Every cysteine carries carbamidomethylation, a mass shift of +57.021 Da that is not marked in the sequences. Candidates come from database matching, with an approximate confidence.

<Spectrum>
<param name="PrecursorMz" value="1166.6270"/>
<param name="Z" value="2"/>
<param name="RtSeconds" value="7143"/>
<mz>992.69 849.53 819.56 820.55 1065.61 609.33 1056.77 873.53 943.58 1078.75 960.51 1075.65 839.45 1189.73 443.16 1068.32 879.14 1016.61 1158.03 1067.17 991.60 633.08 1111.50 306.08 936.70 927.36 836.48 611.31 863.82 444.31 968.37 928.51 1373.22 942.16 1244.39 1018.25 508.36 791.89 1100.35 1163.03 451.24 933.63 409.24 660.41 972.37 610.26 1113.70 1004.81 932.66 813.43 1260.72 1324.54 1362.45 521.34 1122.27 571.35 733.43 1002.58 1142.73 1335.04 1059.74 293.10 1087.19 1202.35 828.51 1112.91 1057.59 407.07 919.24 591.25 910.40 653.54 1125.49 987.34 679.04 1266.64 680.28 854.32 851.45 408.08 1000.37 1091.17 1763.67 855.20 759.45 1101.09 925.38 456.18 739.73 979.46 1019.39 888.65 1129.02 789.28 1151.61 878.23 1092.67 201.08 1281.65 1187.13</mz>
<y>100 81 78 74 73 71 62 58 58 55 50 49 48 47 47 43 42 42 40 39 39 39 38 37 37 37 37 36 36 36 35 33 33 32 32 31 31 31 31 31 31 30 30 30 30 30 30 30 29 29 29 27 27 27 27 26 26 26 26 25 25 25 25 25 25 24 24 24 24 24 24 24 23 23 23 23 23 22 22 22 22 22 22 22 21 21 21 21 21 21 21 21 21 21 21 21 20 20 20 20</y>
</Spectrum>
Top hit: SLIEKPPILSSSFNPITGTM[Oxidation]LA (confident)
Molecular formula: C105H174N24O33S
Theoretical neutral mass: 2331.2396 Da
Cleavages seen: 12 of 21
Peptide ends: one end was not made by the enzyme
Annotated peaks: 201.08 is b2; 443.16 is b4; 451.24 is y4; 508.36 is y5; 571.35 is b5; 591.25 is y6-H2O; 609.33 is y6; 610.26 is y6 13C; 819.56 is y8; 933.63 is y9; 991.60 is b9; 1065.61 is b20(2+); 1078.75 is b10; 1122.27 is b21(2+); 1158.03 is precursor-H2O(2+)

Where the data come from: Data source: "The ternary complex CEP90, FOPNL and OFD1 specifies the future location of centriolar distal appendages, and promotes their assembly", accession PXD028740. Biological source: Homo sapiens. The enzyme used for digestion was trypsin. Instrument used: Orbitrap Fusion. Fragmentation used: CID. Fragments were measured at unit resolution, so match them within 0.5 m/z.